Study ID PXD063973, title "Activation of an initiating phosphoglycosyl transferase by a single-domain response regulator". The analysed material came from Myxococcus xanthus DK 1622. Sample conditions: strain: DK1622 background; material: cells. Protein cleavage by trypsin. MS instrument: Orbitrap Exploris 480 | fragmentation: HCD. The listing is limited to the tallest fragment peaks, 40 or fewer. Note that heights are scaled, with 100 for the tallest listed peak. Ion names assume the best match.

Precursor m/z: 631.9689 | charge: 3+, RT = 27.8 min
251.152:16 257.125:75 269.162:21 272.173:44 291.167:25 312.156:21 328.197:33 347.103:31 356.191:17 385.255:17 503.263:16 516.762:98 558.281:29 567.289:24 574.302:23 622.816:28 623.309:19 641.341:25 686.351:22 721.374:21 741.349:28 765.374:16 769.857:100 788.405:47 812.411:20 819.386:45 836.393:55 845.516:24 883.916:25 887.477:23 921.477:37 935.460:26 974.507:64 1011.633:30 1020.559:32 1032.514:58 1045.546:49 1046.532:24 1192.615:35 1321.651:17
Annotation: 769.857 y14(2+), 257.125 b4, 974.507 y9, 1045.546 y10, 788.405 y7, 819.386 y15(2+), 1192.615 y11, 328.197 a5, 347.103 GC[Carbamidomethyl]E internal, 741.349 y13(2+), 291.167 y3, 641.341 y6, 887.477 y8, 356.191 b5, 1321.651 y12
Putative IDs:
* GAGAVGC[Carbamidomethyl]EFASVFNHVGSK 0.99
Monoisotopic mass: 1892.8839 Da; Share of listed intensity explained: 45%; Cleavages seen: 11 of 18; From protein: Dihydrolipoyl dehydrogenase (lpdA, Q1D4M9); Taxon: Myxococcus xanthus; Neutral mass: 1892.885 Da; Order not fixed by the main ion series: G1-A4, N14-V16, G17-K19